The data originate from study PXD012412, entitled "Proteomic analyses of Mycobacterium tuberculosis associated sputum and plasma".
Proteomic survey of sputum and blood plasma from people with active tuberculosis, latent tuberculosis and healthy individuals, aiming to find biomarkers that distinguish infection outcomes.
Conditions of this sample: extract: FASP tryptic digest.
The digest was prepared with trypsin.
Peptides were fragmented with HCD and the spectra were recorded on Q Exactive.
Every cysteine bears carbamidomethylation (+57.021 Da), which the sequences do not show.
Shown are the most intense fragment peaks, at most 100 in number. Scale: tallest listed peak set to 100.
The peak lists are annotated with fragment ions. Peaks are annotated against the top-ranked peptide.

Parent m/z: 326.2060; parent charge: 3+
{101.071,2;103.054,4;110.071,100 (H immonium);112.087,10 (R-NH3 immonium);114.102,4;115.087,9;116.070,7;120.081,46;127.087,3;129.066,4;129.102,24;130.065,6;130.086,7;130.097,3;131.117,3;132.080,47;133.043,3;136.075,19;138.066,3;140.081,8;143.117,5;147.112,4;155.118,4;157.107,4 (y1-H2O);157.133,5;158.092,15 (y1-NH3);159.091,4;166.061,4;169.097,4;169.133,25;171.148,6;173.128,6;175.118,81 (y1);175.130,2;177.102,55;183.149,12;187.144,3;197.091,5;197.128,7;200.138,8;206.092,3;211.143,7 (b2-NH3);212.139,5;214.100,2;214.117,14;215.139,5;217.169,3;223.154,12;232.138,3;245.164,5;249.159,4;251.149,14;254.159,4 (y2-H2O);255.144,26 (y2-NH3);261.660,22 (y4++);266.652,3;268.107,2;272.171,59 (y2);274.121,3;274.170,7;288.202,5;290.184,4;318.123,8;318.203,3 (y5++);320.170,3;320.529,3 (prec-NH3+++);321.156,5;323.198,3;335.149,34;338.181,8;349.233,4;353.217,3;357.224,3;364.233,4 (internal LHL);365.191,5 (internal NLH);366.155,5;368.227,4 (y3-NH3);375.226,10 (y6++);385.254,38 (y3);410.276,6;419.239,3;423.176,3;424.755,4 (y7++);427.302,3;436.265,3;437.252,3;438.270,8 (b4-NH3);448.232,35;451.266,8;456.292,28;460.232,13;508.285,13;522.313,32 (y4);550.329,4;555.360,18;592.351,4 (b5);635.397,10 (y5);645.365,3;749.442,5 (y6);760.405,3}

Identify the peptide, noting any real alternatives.
KVNLHLPR (prob. 0.99)

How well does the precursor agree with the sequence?
We calculate m/z 326.2065, so the error is -1.6 ppm.

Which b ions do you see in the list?
b5.